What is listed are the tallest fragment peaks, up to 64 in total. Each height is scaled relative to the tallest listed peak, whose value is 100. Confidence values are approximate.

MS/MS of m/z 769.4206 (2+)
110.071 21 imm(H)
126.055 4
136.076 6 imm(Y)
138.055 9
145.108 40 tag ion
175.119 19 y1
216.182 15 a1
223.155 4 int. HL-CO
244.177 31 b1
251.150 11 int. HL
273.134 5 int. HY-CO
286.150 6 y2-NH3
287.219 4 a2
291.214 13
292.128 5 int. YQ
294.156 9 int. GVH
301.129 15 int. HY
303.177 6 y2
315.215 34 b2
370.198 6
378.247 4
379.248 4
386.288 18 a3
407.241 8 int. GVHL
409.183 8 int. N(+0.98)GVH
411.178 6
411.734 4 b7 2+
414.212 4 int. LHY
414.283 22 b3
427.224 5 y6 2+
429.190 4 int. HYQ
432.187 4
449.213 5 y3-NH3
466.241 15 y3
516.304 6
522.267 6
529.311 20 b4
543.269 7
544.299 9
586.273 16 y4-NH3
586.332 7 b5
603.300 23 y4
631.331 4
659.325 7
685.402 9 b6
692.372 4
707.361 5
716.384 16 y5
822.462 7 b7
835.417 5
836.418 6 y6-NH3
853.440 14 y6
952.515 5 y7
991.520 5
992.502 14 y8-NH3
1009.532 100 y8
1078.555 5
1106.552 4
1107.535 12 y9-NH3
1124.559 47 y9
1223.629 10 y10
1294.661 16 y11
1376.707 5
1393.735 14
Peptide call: (+144.10)-VAVN(+0.98)GVHLHYQR, probability 99%
Theoretical neutral mass: 1536.8283 Da | Intensity explained: 83% | Backbone bonds with an ion: 11 of 11 | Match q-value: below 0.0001 | Source protein: Serine hydrolase BPHL (Bphl, Q8R164) | Protein positions: 44-55 | Neutral mass: 1536.827 Da

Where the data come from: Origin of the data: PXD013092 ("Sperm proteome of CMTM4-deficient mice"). Organism: Mus musculus. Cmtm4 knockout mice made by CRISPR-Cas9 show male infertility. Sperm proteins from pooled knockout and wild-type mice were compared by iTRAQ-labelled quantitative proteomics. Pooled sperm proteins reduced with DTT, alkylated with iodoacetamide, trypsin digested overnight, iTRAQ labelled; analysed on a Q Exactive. Experimental condition: material: sperm; itraq mix: Cmtm4 knockout and wild type. Enzyme: trypsin. The mass spectrometer was Q Exactive.